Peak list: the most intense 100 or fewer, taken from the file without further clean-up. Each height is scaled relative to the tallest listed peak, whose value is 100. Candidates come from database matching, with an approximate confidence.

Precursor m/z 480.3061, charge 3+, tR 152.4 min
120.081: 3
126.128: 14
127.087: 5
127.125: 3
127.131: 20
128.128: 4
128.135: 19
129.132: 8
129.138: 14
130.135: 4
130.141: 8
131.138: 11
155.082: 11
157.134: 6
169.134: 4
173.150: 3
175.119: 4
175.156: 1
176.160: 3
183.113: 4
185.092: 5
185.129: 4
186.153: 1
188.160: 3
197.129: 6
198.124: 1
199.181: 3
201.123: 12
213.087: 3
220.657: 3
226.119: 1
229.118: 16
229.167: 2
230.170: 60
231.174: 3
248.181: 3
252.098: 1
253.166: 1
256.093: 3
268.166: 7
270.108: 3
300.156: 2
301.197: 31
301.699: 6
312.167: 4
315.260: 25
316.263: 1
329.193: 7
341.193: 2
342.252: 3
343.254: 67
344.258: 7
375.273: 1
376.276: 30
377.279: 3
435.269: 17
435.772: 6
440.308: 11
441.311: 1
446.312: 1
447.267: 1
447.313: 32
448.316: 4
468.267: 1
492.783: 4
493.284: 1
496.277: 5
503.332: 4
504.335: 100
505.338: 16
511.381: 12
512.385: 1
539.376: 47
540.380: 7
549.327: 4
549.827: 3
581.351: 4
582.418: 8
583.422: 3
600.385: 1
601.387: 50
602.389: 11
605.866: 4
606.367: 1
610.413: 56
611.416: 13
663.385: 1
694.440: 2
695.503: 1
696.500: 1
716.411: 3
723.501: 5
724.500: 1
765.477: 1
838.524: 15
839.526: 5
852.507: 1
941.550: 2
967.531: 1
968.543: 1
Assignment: [TMT6plex]-LPVALDPGAK[TMT6plex] [0.99]
Molecular formula: C61[13C]8H117N13[15N]2O17
Calculated monoisotopic mass: 1437.8961 Da
Error: +0.3 ppm
Matched intensity: 88%
Cleavages seen: 9 of 9
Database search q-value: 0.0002
Organism: Homo sapiens
Measured neutral mass: 1437.896 Da
Stretches of unproven order: none
Labelled peaks:
ion	m/z
y1	376.276
y2	447.313
y3	504.335
y4	601.387
y4^2+	301.197
y5	716.411
b1	343.254
b2	440.308
b3	539.376
b4	610.413
b5	723.501
b6	838.524
a1	315.260
a3	511.381
a4	582.418
a5	695.503
PG-CO internal	127.087
PG internal	155.082
AL-CO internal	157.134
PV-CO internal	169.134
DP-CO internal	185.092
AL internal	185.129
PV internal	197.129
LD-CO internal	201.123
DP internal	213.087
PGA internal	226.119
LD internal	229.118
PVA internal	268.166
DPG internal	270.108
ALD internal	300.156
PVALD internal	496.277
intact tag	230.170
reporter	126.128
reporter	127.125
reporter	127.131
reporter	128.128
reporter	128.135
reporter	129.132
reporter	129.138
reporter	130.135
reporter	130.141
reporter	131.138
intact tag isotope	231.174
y4^2+ isotope	301.699
a1 isotope	316.263
b1 isotope	344.258
y1 isotope	377.279
b2 isotope	441.311
y2 isotope	448.316
y3 isotope	505.338
a3 isotope	512.385
b3 isotope	540.380
a4 isotope	583.422
y4 isotope	602.389
b4 isotope	611.416
b5 isotope	724.500
b6 isotope	839.526

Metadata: The biological source of the sample is Homo sapiens. Sample details: material: lung tissue; clinical group: never-smoker lung adenocarcinoma without EGFR or ALK alteration; extract: tryptic peptides, high-pH reversed-phase fraction, global proteome; fraction: 19. The digestion used trypsin. Run on Q Exactive, fragmented with HCD.